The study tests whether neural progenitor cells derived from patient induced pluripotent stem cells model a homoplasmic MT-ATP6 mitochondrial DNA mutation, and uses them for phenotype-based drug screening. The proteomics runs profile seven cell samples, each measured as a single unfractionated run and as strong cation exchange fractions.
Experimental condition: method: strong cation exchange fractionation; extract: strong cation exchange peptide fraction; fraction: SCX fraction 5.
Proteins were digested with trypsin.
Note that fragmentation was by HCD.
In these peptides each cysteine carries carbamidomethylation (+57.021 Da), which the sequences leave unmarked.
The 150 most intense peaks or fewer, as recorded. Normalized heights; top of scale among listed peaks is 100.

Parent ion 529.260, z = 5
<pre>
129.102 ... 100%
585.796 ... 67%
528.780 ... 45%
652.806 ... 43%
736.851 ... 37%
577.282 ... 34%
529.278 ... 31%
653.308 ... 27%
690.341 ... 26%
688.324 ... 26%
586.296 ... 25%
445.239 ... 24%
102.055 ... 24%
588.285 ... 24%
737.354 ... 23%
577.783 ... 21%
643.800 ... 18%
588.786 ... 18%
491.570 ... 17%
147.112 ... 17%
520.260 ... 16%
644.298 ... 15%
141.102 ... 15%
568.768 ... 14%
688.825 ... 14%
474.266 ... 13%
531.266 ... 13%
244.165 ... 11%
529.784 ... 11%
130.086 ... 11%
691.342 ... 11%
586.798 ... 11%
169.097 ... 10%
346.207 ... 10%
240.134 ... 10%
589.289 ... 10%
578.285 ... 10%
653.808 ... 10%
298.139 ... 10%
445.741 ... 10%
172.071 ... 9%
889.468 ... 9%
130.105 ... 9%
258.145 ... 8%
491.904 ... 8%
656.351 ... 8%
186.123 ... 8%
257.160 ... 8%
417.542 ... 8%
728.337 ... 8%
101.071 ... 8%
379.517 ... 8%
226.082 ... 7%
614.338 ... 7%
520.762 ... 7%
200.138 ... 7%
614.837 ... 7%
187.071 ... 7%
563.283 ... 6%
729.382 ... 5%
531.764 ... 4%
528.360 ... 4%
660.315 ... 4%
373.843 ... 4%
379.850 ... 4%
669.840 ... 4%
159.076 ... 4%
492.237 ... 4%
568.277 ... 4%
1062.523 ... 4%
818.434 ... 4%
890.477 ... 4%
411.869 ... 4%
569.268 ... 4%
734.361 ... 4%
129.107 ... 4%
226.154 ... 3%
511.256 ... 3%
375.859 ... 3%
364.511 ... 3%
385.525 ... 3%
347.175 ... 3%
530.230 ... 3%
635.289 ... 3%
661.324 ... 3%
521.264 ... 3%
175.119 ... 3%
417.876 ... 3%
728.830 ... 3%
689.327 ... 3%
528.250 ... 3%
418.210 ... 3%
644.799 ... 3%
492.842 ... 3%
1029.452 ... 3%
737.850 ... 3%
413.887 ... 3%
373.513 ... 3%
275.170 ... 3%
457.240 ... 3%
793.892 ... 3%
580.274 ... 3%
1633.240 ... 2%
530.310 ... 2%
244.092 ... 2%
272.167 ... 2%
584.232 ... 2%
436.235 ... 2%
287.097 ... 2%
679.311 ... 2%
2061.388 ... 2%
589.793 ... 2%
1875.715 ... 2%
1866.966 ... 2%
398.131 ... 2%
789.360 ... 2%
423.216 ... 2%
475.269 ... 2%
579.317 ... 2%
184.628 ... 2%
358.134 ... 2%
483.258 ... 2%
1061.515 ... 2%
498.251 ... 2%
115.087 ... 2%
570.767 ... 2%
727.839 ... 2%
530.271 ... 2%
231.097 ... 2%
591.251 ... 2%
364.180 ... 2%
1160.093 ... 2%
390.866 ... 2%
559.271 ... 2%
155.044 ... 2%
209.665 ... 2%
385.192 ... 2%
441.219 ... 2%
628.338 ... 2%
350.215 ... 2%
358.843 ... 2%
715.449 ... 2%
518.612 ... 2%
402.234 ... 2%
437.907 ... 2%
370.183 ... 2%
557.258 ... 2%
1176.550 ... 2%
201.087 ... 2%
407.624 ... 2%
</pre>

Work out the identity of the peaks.
- y1, 147.11
- y2, 275.17
- y3, 346.21
- y4, 474.27
- y6, 690.34
- y7, 818.43
- y8, 889.47
- y8++, 445.24
- y10, 1061.52
- y10++, 531.27
- y11++, 588.29
- y12++, 652.81
- y13++, 688.32
- y14++, 736.85
- y14+++, 491.57
- y24^5, 492.24
- b2, 186.12
- b7, 628.34
- b12++, 585.80
- b12+++, 390.87
- b13+++, 423.22
- b14++, 669.84
- b15++, 734.36
- y1-H2O, 129.10
- y1-NH3, 130.09
- y2-H2O, 257.16
- y2-NH3, 258.15
- y4-NH3, 457.24
- y8-H2O++, 436.24
- y12-H2O++, 643.80
- y14-H2O++, 727.84
- y14-NH3++, 728.34
- b2-NH3, 169.10
- b5-NH3, 483.26
- b11-NH3++, 520.26
- b12-NH3++, 577.28
- precursor++++, 661.32
- int AD-CO, 159.08
- int GN, 172.07
- int AD, 187.07
- int KA, 200.14
- int AE, 201.09
- int EN-H2O, 226.08
- int EN, 244.09
- int NGD, 287.10
- int PAE, 298.14
- int NGDA, 358.13
- int PAENGD, 584.23
- immonium Q, 101.07
- immonium E, 102.06
- y1-H2O isotope, 130.11
- y8++ isotope, 445.74
- y4 isotope, 475.27
- y14+++ isotope, 491.90
- b11-NH3++ isotope, 520.76
- b11-NH3++ 2nd isotope, 521.26
- y10++ isotope, 531.76
- b12-NH3++ isotope, 577.78
- b12-NH3++ 2nd isotope, 578.29
- b12++ isotope, 586.30
- b12++ 2nd isotope, 586.80
- y11++ isotope, 588.79
- y11++ 2nd isotope, 589.29
- y11++ 3rd isotope, 589.79
- y12-H2O++ isotope, 644.30
- y12-H2O++ 2nd isotope, 644.80
- y12++ isotope, 653.31
- y12++ 2nd isotope, 653.81
- y13++ isotope, 688.83
- y13++ 2nd isotope, 689.33
- y6 isotope, 691.34
- y14++ isotope, 737.35
- y14++ 2nd isotope, 737.85
- y8 isotope, 890.48

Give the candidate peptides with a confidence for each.
KGKADAGKEGNNPAENGDAKTDQAQK
Confidence in the match: 99%